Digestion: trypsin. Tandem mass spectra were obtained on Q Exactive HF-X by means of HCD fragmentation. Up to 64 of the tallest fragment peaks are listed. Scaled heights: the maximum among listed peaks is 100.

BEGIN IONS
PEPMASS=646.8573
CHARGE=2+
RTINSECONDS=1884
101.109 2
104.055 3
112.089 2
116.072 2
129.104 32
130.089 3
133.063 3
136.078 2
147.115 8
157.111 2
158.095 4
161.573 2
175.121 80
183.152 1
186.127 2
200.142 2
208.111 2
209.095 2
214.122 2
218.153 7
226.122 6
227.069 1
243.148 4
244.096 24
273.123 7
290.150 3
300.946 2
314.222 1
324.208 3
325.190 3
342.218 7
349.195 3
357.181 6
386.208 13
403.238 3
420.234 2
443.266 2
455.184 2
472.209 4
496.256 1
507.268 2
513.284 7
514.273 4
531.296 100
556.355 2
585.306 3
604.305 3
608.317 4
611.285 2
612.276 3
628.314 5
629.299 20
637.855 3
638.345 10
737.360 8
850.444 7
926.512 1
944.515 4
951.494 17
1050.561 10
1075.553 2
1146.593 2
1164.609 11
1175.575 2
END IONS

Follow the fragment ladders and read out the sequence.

Precursor m/z 646.8573, charge 2+, neutral mass 1291.700 Da.

y series, C-terminal end first, starting from the mass of water plus a proton (19.018):
y1 147.115: +128.097 = K
y2 218.153: +71.038 = A
y3 349.195: +131.042 = M
y4 420.234: +71.039 = A
y5 507.268: +87.034 = S
y6 608.317: +101.049 = T
y7 737.360: +129.043 = E
y8 850.444: +113.084 = L/I
y9 951.494: +101.050 = T
y10 1050.561: +99.067 = V
y11 1164.609: +114.048 = N
From: last y ion; to: whole peptide (MH+); difference: 128.10 = K

Reading from the N-terminal end, the b series starts at a proton (1.007):
b2 243.148: +242.141 = possibly E + L/I, or K + N
b3 342.218: +99.070 = V
b4 443.266: +101.048 = T
b5 556.355: +113.089 = L/I
b? 944.515: +388.160 = a stretch of undetermined residues
b? 1075.553: +131.038 = M
b? 1146.593: +71.040 = A
Step from the last b ion to MH+ less water: 128.10 = K

Peptide: KNVTIETSAMAK | calculated mass: 1291.681 Da. Telling L from I takes more than these masses.

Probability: 0.99
Marked peaks: 129.104 y1-H2O, 951.494 y9, 1164.609 y11, 1050.561 y10, 638.345 precursor-NH3²⁺, 737.360 y7, 147.115 y1, 218.153 y2, 850.444 y8, 342.218 b3, 226.122 b2-NH3, 243.148 b2, 608.317 y6, 944.515 b9, 325.190 b3-NH3, 349.195 y3, 104.055 immonium M, 130.089 y1-NH3, 637.855 precursor-H2O²⁺, 324.208 b3-H2O, 101.109 a1, 1075.553 b10, 1146.593 b11, 420.234 y4, 507.268 y5, 556.355 b5, 443.266 b4, 200.142 y2-H2O, 314.222 a3, 926.512 b9-H2O